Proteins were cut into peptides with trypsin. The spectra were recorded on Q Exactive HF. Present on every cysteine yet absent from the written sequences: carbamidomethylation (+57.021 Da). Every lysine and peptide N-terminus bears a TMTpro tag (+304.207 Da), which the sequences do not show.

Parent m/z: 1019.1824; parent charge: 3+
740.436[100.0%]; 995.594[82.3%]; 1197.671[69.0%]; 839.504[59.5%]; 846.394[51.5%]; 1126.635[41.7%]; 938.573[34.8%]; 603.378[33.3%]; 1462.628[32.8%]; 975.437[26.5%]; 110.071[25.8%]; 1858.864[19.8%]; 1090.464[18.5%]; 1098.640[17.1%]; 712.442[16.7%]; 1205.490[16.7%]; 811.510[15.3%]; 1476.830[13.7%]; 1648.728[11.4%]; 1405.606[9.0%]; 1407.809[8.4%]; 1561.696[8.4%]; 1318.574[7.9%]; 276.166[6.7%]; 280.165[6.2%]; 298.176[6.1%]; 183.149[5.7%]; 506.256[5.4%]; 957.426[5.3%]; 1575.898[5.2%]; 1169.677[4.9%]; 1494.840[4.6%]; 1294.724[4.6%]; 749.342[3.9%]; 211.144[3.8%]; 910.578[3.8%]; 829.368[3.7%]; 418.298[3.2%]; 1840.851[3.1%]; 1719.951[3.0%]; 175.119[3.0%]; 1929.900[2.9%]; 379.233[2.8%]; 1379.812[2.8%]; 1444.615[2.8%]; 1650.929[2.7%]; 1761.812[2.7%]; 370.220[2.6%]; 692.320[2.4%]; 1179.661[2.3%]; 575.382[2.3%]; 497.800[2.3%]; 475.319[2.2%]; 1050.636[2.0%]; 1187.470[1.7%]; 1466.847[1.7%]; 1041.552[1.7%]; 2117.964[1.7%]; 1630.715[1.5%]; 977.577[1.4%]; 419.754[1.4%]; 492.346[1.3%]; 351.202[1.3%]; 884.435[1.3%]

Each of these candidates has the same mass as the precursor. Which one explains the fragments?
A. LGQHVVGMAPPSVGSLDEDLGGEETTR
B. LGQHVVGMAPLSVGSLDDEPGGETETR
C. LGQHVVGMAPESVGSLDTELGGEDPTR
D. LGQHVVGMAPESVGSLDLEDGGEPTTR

B, LGQHVVGMAPLSVGSLDDEPGGETETR.

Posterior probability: 99%
What each peak is: 175.119 y1, 276.166 y2, 506.256 y4, 692.320 y6, 749.342 y7, 846.394 y8, 975.437 y9, 1090.464 y10, 1205.490 y11, 1318.574 y12, 1405.606 y13, 1462.628 y14, 1561.696 y15, 1648.728 y16, 1761.812 y17, 1858.864 y18, 1929.900 y19, 2117.964 y21, 418.298 b1, 475.319 b2, 603.378 b3, 740.436 b4, 839.504 b5, 938.573 b6, 995.594 b7, 1126.635 b8, 1197.671 b9, 1294.724 b10, 1407.809 b11, 1494.840 b12, 1650.929 b14, 829.368 y8-NH3, 957.426 y9-H2O, 1187.470 y11-H2O, 1444.615 y14-H2O, 1630.715 y16-H2O, 1840.851 y18-H2O, 977.577 b7-H2O, 1179.661 b9-H2O, 1476.830 b12-H2O, 1575.898 b13-H2O, 1719.951 b15-H2O, 575.382 a3, 712.442 a4, 811.510 a5, 910.578 a6, 1098.640 a8, 1169.677 a9, 1379.812 a11, 1466.847 a12, 183.149 int(PL-CO), 211.144 int(PL), 280.165 int(PLS-H2O), 298.176 int(PLS), 110.071 immonium H